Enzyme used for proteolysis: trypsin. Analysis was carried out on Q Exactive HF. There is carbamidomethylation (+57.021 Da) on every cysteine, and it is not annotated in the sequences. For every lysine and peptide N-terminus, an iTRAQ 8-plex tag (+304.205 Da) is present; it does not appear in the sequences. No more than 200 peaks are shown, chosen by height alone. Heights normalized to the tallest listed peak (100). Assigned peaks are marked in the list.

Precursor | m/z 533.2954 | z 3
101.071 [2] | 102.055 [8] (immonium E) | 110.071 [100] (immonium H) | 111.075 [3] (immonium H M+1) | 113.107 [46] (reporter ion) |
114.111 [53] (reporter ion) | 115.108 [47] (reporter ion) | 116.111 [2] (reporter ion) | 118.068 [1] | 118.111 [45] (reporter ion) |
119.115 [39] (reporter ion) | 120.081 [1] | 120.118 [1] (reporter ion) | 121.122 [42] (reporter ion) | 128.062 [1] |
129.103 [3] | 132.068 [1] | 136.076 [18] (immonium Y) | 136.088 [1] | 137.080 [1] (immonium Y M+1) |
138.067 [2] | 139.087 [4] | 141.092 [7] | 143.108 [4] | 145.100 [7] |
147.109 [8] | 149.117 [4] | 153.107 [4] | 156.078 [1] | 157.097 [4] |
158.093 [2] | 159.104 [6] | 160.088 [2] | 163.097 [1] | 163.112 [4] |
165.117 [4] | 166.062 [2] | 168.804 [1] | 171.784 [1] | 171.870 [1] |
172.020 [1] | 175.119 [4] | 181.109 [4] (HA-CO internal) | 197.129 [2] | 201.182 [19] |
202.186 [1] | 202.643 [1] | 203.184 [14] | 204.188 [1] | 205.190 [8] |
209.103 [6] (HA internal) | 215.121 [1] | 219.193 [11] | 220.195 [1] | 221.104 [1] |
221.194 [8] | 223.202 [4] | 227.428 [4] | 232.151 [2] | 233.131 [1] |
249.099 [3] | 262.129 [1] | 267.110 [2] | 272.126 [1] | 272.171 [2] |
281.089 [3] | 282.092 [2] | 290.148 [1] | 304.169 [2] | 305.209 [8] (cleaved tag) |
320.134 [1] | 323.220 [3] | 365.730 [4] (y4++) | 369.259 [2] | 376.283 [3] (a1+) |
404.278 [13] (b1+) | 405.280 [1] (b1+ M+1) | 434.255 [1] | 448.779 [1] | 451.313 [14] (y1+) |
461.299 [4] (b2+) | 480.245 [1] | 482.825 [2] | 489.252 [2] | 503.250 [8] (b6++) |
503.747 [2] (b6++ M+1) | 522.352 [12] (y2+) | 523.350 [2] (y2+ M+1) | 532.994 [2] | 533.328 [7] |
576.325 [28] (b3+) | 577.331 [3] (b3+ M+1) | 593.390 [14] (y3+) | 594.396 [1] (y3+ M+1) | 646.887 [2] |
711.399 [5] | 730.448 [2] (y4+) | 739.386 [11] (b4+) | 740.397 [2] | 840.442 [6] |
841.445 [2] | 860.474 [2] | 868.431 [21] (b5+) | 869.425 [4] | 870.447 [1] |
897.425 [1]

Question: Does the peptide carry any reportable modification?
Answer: No, there is none to report.

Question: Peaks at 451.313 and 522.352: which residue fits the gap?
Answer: A residue mass of 71.037, that of alanine (A), matches the observed gap of 71.039.

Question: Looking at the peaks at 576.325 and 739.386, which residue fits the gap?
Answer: Observed 163.061, residue mass 163.063, matched to tyrosine (Y).

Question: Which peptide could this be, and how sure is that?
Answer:
  VGDYEHAAK (confidence 0.99)

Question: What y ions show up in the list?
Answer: y1, y2, y3 and y4.